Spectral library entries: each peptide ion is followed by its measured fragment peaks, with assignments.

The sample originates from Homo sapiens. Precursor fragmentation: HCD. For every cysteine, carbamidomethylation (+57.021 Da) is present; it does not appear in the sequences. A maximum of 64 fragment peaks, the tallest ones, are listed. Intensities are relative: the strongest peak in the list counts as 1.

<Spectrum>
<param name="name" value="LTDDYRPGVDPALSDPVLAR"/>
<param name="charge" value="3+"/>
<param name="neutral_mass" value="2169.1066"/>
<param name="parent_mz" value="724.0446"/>
<mz>110.07 112.11 120.08 129.10 136.08 141.10 142.12 147.11 152.11 169.10 169.13 175.12 186.12 187.14 197.13 201.12 213.09 215.14 217.08 225.20 244.16 247.11 278.18 282.18 284.12 359.24 369.18 378.20 390.22 466.61 519.80 538.33 555.36 558.75 604.29 670.38 688.34 757.42 781.93 799.36 863.47 870.50 898.42 918.39 941.53 978.48 978.98 989.49 1017.49 1019.44 1029.00 1034.51 1038.59 1086.47 1114.50 1131.58 1132.53 1187.51 1195.52 1272.60 1300.61 1301.59 1391.86 1401.60</mz>
<intensity>0.08 0.04 0.07 0.09 0.22 0.08 0.09 0.08 0.05 0.11 0.04 0.14 0.06 0.14 0.06 0.05 0.04 0.13 0.04 0.08 0.05 0.05 0.07 0.04 0.04 0.05 0.07 0.05 0.04 0.03 0.05 0.04 1.00 0.05 0.08 0.08 0.19 0.31 0.05 0.05 0.17 0.18 0.06 0.14 0.07 0.06 0.08 0.05 0.07 0.11 0.09 0.04 0.16 0.06 0.04 0.05 0.34 0.05 0.07 0.05 0.15 0.06 0.04 0.06</intensity>
<label>"" "" "" "" "imm. Y" "internal PA-CO" "" "" "" "internal PA" "" "y1" "" "a2" "b2-H2O" "internal LS" "internal DP" "b2" "internal TD" "" "" "" "y5 2+" "internal PAL" "internal DPA" "y3" "internal PGVD" "" "" "" "y10 2+" "y5-NH3" "y5" "" "" "y6" "" "y7" "y15 2+" "" "y16 2+" "y8" "" "" "y9" "y18 2+" "y18 2+ isotope" "b19-H2O 2+" "b9" "" "y19 2+" "" "y10" "" "b10-H2O" "" "b10" "" "" "" "b12" "" "" ""</label>
</Spectrum>
Estimated probability: 0.99

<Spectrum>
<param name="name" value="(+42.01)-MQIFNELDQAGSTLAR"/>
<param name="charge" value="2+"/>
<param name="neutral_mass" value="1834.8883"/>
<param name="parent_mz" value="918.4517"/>
<mz>120.08 129.10 136.08 146.06 171.08 174.06 175.12 191.08 191.12 197.13 214.15 219.08 219.11 242.15 244.09 246.16 262.12 274.12 302.12 353.18 357.18 359.24 371.19 375.20 387.21 391.16 391.70 415.20 419.24 459.22 460.29 504.25 547.32 562.27 604.34 615.28 619.27 632.30 675.38 676.39 685.35 782.40 786.41 803.44 805.35 814.41 822.92 823.42 901.43 902.45 927.49 1031.55 1142.59 1160.59 1232.56 1239.74 1256.60 1257.60 1274.63 1403.69 1404.70 1421.70 1432.67 1534.78</mz>
<intensity>0.12 0.04 0.08 0.07 0.02 0.23 0.11 0.02 0.02 0.02 0.05 0.02 0.02 0.04 0.05 0.11 0.05 0.03 1.00 0.02 0.03 0.08 0.03 0.02 0.08 0.07 0.02 0.50 0.05 0.02 0.09 0.04 0.10 0.11 0.33 0.03 0.02 0.02 0.19 0.04 0.02 0.06 0.05 0.20 0.23 0.02 0.02 0.03 0.04 0.02 0.03 0.23 0.03 0.12 0.03 0.03 0.02 0.05 0.26 0.02 0.05 0.22 0.02 0.03</intensity>
<label>"imm. F" "" "" "a1" "" "b1" "y1" "" "" "" "internal QI-CO" "" "" "internal QI" "internal NE" "y2" "internal FN" "a2" "b2" "" "internal NEL" "y3" "" "internal IFN" "a3" "internal FNE" "" "b3" "" "" "y4" "internal IFNE" "y5" "b4" "y6" "" "" "" "y7" "" "" "" "y8-NH3" "y8" "b6" "" "y15-H2O 2+" "y15-H2O 2+ isotope" "y9-NH3" "" "" "y10" "y11-H2O" "y11" "b10" "" "" "y12-NH3" "y12" "y13-H2O" "" "y13" "" "y14"</label>
</Spectrum>
Estimated probability: 0.99

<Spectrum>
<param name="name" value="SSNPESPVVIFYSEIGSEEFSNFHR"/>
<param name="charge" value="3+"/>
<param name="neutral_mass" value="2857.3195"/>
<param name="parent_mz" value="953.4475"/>
<mz>197.13 199.11 212.10 227.10 284.16 289.11 296.20 312.18 314.13 383.23 409.28 427.22 510.26 556.34 573.29 605.77 609.32 660.32 693.36 722.41 770.36 806.44 807.39 812.38 816.33 836.44 851.39 857.41 857.75 869.48 924.91 936.42 937.44 981.46 1016.99 1030.99 1065.48 1120.53 1121.05 1129.05 1132.60 1133.59 1152.51 1172.57 1173.07 1209.53 1216.55 1223.73 1277.10 1285.62 1322.61 1336.69 1362.70 1411.65 1451.67 1452.64 1538.68 1539.71 1622.77 1701.75 1848.83 1961.91 1963.87 2060.96</mz>
<intensity>0.06 0.12 0.13 0.20 0.07 0.06 0.21 0.12 0.42 0.14 0.12 0.14 0.17 0.07 0.07 0.05 0.20 0.26 0.06 0.20 0.06 0.07 0.17 0.05 0.05 0.05 0.13 0.07 0.12 0.05 0.07 0.26 0.07 0.13 0.12 0.16 0.20 0.06 0.07 0.42 0.06 0.06 0.26 0.21 0.37 1.00 0.06 0.06 0.11 0.51 0.33 0.06 0.07 0.06 0.13 0.19 0.49 0.38 0.07 0.33 0.41 0.22 0.07 0.06</intensity>
<label>"internal PV" "internal PE-CO" "internal NP" "internal PE" "internal SPV" "b3" "internal PVV" "y2" "internal PES" "internal SPVV" "internal PVVI" "" "internal PESPV" "" "y4" "" "" "y5" "" "" "" "" "y6" "" "" "" "y14 2+" "y22 3+" "y22 3+ isotope" "" "y15 2+" "y7" "" "y16 2+" "" "y17 2+" "y8" "y19-NH3 2+" "" "y19 2+" "" "" "y9" "y20 2+" "y20 2+ isotope" "y10" "" "" "y22-NH3 2+" "y22 2+" "y11" "" "" "" "y12" "" "y13" "" "" "y14" "y15" "y16" "" "y17"</label>
</Spectrum>
Estimated probability: 0.99